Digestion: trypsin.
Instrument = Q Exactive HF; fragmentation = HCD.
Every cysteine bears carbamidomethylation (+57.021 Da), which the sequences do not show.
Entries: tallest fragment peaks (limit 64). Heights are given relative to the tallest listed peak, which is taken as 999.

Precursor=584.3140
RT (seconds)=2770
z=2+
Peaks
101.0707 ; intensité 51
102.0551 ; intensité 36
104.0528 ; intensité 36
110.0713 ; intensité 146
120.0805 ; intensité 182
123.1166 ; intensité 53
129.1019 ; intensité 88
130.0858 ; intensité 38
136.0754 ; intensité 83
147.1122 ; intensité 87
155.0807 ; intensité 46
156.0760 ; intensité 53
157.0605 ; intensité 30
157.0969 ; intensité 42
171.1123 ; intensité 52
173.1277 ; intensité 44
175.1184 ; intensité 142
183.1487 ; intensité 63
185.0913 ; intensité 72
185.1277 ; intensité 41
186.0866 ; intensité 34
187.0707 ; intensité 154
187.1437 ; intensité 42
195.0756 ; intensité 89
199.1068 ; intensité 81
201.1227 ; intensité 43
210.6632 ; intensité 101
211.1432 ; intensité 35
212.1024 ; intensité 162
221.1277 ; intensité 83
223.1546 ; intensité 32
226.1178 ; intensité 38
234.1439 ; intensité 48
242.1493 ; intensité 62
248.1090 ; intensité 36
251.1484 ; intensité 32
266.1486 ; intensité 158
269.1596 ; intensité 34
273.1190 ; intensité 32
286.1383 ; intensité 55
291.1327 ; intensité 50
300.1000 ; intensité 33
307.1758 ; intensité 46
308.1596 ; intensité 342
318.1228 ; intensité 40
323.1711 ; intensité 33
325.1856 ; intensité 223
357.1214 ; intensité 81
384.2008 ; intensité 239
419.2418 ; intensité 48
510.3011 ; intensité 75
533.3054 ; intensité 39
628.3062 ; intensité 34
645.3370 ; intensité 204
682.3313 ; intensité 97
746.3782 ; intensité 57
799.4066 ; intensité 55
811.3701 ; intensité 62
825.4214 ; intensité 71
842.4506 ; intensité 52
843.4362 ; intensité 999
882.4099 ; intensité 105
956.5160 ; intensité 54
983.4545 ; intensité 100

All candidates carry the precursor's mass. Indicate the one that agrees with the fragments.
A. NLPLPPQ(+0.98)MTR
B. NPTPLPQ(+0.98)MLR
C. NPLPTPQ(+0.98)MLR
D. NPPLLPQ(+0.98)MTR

Option C. The counts of b and y ions that match are 3 for A, 6 for B, 9 for C and 4 for D.

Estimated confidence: high
Assigned peaks: y_1 (175.1184), y_3 (419.2418), y_5 (645.3370), y_5 2+ (323.1711), y_6 (746.3782), y_7 (843.4362), y_8 (956.5160), b_2 (212.1024), b_3 (325.1856), y_5-NH3 (628.3062), y_7-H2O (825.4214), b_2-NH3 (195.0756), b_3-H2O (307.1758), b_3-NH3 (308.1596), internal PT-CO (171.1123), internal PL-CO (183.1487), internal PT (199.1068), internal PL (211.1432), Imm-M (104.0528)